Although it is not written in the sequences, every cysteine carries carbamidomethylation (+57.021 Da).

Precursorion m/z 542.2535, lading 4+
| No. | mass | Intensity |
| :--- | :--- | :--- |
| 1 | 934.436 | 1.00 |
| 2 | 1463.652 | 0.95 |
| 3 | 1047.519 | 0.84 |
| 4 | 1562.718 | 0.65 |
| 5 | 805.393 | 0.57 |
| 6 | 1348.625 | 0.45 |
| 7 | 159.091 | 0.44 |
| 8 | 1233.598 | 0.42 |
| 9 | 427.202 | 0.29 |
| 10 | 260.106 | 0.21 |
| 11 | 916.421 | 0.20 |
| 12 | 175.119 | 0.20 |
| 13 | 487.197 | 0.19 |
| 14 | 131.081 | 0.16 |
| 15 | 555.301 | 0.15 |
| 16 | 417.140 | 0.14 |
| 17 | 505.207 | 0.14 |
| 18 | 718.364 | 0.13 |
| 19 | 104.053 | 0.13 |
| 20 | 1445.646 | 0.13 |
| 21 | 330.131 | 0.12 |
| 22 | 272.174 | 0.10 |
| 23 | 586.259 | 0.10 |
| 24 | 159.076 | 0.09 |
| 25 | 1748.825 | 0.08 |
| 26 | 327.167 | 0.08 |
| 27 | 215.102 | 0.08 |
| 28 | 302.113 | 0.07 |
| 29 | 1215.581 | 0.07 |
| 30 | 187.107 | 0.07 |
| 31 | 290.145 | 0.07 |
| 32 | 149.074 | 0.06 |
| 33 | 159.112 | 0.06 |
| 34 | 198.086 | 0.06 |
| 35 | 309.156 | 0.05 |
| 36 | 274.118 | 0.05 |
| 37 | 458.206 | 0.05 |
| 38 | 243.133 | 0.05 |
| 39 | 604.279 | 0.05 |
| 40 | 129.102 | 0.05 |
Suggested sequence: SAMQSVVDDWIESYKHDR
Confidence: 99%
Other contenders: nothing close
Mods: none
Formula: C93H140N26O32S
Calculated mass: 2164.9848 Da
Precursor error: +0.1 ppm
Observed mass: 2164.985 Da
Residues whose order the peaks leave open: S1-A2, M3-Q4
Assigned peaks: y1 = 175.119 | y2 = 290.145 | y3 = 427.202 | y4 = 555.301 | y5 = 718.364 | y6 = 805.393 | y7 = 934.436 | y8 = 1047.519 | y9 = 1233.598 | y10 = 1348.625 | y11 = 1463.652 | y12 = 1562.718 | y14 = 1748.825 | b2 = 159.076 | b5 = 505.207 | b6 = 604.279 | y7-18 = 916.421 | y9-18 = 1215.581 | y11-18 = 1445.646 | b5-18 = 487.197 | b6-18 = 586.259 | a2 = 131.081 | int. SV-28 = 159.112 | int. SV = 187.107 | int. VD = 215.102 | int. IE = 243.133 | int. MQ = 260.106 | int. DW-28 = 274.118 | int. DW = 302.113 | int. VDD = 330.131 | int. DDW = 417.140 | imm(M) = 104.053 | imm(W) = 159.091

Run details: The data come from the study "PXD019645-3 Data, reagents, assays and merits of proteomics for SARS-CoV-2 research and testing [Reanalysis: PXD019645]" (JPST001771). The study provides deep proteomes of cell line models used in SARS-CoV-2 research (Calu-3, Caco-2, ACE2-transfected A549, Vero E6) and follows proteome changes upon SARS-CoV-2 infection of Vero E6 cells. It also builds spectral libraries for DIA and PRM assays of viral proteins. Proteins were subjected to digestion with trypsin. Analysis was carried out on Orbitrap Fusion Lumos.